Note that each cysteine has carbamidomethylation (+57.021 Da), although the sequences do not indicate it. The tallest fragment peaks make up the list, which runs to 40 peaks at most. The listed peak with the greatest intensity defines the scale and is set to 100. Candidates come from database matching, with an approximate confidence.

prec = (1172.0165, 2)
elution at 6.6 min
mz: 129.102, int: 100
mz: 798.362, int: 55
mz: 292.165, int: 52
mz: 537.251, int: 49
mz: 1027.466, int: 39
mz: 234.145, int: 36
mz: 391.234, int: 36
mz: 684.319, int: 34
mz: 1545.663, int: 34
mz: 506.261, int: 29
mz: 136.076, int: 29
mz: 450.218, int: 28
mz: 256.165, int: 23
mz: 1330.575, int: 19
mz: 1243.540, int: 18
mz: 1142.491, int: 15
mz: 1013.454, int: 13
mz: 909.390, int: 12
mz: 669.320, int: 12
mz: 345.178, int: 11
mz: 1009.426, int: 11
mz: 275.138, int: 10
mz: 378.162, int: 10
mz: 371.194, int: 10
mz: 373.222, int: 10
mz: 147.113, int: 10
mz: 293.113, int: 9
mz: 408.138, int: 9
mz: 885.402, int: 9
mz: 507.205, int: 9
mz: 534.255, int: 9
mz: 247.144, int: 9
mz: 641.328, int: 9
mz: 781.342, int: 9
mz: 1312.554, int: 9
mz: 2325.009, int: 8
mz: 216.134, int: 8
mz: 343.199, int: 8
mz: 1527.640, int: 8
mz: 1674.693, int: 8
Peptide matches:
#1 YKVDYESQSTDTQNFSSESK	0.99
Modified residues: none; Error: -0.1 ppm; Intensity explained: 92%; Backbone bonds with an ion: 16 of 19; Order not fixed by the main ion series: Y1-K2, T12-Q13, S17-E18
Identified fragments:
129.102 y1-H2O
136.076 immonium Y
147.113 y1
216.134 y2-H2O
234.145 y2
275.138 b2-NH3
292.165 b2
293.113 internal-YE
343.199 internal-KVD
345.178 y3-H2O
373.222 b3-H2O
378.162 internal-VDY
391.234 b3
408.138 internal-DYE
450.218 y4
506.261 b4
507.205 internal-VDYE
537.251 y5
641.328 a5
669.320 b5
684.319 y6
781.342 b6-NH3
798.362 b6
885.402 b7
909.390 y8-NH3
1013.454 b8
1027.466 y9
1142.491 y10
1243.540 y11
1312.554 y12-H2O
1330.575 y12
1527.640 b13-H2O
1545.663 b13
1674.693 y15

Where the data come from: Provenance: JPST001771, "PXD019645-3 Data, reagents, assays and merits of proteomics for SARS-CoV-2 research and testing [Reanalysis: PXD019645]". Cell lysates digested, peptides fractionated into many fractions (possibly stable isotope labelled), analysed by LC-MS/MS on an Orbitrap Fusion Lumos; reanalysed with MaxQuant. Experimental condition: material: cells. Proteolysis was carried out with trypsin. Run on Orbitrap Fusion Lumos.